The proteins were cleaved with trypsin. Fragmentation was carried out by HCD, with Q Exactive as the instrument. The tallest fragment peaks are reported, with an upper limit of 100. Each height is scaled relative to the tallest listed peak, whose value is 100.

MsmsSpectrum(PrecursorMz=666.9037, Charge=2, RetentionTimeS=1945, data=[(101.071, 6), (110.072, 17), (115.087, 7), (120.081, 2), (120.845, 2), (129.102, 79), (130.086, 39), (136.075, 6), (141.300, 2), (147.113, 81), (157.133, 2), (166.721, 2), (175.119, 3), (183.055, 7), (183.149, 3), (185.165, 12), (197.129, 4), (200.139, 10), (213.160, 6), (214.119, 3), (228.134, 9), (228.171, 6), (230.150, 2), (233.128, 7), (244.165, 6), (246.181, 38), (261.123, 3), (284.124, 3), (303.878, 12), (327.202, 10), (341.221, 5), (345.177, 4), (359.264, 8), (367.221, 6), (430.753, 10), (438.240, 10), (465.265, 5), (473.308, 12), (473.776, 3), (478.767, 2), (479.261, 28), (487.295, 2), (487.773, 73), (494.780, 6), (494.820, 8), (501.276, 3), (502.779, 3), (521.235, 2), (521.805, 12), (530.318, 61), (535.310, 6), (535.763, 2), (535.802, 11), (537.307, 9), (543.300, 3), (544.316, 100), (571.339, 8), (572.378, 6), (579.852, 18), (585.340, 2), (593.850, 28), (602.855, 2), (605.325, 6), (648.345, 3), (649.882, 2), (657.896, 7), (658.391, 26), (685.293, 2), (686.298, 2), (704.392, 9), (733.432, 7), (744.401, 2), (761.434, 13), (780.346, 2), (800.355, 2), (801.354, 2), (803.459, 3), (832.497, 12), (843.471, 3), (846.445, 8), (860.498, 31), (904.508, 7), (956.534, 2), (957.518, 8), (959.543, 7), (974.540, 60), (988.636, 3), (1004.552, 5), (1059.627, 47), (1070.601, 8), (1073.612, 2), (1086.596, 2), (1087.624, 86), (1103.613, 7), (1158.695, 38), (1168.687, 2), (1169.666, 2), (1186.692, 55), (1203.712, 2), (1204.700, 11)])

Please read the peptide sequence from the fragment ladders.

From precursor m/z 666.9037 and charge 2+, the neutral mass comes to 1331.793 Da.

Reading from the C-terminal end, the y series starts at water plus a proton (19.018):
y1 147.113: +128.095 = K
y2 246.181: +99.068 = V
y3 359.264: +113.083 = L/I
y4 473.308: +114.044 = N
y5 572.378: +99.070 = V
y 988.636: +416.258 = an unread stretch
y 1204.700: +216.064 = a gap consistent with D + T, or E + S
MH+ minus the last y ion: 128.10 = K

Start at 1.007 (a proton) and follow the b series from the N-terminus:
b2 230.150: +229.143 = a gap consistent with K + T
b3 345.177: +115.027 = D
b4 501.276: +156.099 = R
b5 648.345: +147.069 = F
b6 761.434: +113.089 = L/I
b7 860.498: +99.064 = V
b8 974.540: +114.042 = N
b9 1087.624: +113.084 = L/I
b10 1186.692: +99.068 = V
Delta (MH+ - H2O - last b): 128.10 = K

Joining the ladders at b 230.150 and y 1204.700: 101.04 = T

matched_peptide = KTDRFLVNLVK; calculated_mass = 1331.793 Da. The mass differences alone cannot distinguish L from I.

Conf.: confident, 99%
Fragment assignments:
120.081,imm(F)
129.102,y1-H2O
130.086,y1-NH3
147.113,y1
185.165,int LV-CO
200.139,int NL-CO
213.160,int LV
214.119,int VN
228.134,int NL
228.171,y2-H2O
230.150,b2
246.181,y2
327.202,int LVN
345.177,b3
359.264,y3
430.753,b7^2
473.308,y4
478.767,b8-H2O^2
479.261,b8-NH3^2
487.773,b8^2
494.820,y8^2
501.276,b4
535.310,b9-H2O^2
535.802,b9-NH3^2
544.316,b9^2
572.378,y5
585.340,b10-NH3^2
593.850,b10^2
602.855,y10^2
648.345,b5
657.896,parent-H2O^2
658.391,parent-NH3^2
733.432,a6
744.401,b6-NH3
761.434,b6
832.497,a7
843.471,b7-NH3
860.498,b7
956.534,b8-H2O
957.518,b8-NH3
974.540,b8
988.636,y8
1059.627,a9
1070.601,b9-NH3
1087.624,b9
1158.695,a10
1168.687,b10-H2O
1169.666,b10-NH3
1186.692,b10
1204.700,y10